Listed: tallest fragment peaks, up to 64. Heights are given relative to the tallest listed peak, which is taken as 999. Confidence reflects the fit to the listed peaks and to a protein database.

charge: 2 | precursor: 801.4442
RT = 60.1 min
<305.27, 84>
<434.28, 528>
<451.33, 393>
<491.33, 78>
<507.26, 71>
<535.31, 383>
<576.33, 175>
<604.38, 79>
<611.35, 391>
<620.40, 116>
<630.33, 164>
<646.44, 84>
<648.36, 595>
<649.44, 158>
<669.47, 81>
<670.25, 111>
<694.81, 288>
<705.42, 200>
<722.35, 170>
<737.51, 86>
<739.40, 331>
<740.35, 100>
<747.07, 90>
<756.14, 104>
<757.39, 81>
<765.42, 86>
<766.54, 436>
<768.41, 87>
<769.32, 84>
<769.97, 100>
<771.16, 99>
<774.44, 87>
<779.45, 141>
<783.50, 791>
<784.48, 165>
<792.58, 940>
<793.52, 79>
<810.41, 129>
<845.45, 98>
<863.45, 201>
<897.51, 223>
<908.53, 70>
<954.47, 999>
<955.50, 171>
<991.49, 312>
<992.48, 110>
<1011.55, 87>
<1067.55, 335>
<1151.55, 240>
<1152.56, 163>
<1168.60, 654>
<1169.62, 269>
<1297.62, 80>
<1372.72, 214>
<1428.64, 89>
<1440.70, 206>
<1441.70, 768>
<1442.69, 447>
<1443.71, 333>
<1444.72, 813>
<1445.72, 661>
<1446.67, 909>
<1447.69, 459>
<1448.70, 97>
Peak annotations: 451.33 is y1+, 611.35 is y2+, 739.40 is y3+, 810.41 is y4+, 897.51 is y5+, 954.47 is y6+, 1067.55 is y7+, 1168.60 is y8+, 434.28 is b1+, 535.31 is b2+, 648.36 is b3+, 705.42 is b4+, 863.45 is b6+, 991.49 is b7+, 1151.55 is b8+, 722.35 is y3-NH3+, 630.33 is b3-H2O+, 774.44 is b5-H2O+, 845.45 is b6-H2O+, 507.26 is a2+, 620.40 is a3+, 792.58 is precursor-H2O++, 649.44 is b3+ iso1, 740.35 is y3+ iso1, 955.50 is y6+ iso1, 992.48 is b7+ iso1, 1152.56 is b8+ iso1, 1169.62 is y8+ iso1
Likeliest peptide: (+304.21)-ETIGSAQC(+57.02)K(+304.21)
Reliability: high
Runners-up: none
Modifications: a TMTpro tag on the N-terminus, carbamidomethylation on C8 and a TMTpro tag on K9 | Theoretical neutral mass: 1600.8740 Da | Share of listed intensity explained: 50% | Protein: Pericentriolar material 1 protein (PCM1, Q15154) | Protein's organism: Homo sapiens | Observed mass: 1600.874 Da | Order not shown by the fragments: none

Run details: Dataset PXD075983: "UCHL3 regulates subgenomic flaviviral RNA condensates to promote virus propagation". organism=Homo sapiens. Biotin-labelled proteins captured on streptavidin magnetic beads, eluted by boiling, digested, TMT labelled, peptides fractionated; LC-MS/MS on Q Exactive Orbitrap. Conditions of this sample: strain: HEK293; material: streptavidin pulldown of cell lysate; extract: biotinylated proteins (BASU proximity labelling, streptavidin enrichment); mixed conditions: ZIKV sfRNA-BoxB or control RNA motif, Zika virus or mock infection. Enzyme: trypsin. Instrument: Q Exactive HF (fragmentation by CID). Fragment tolerance: 0.5 m/z.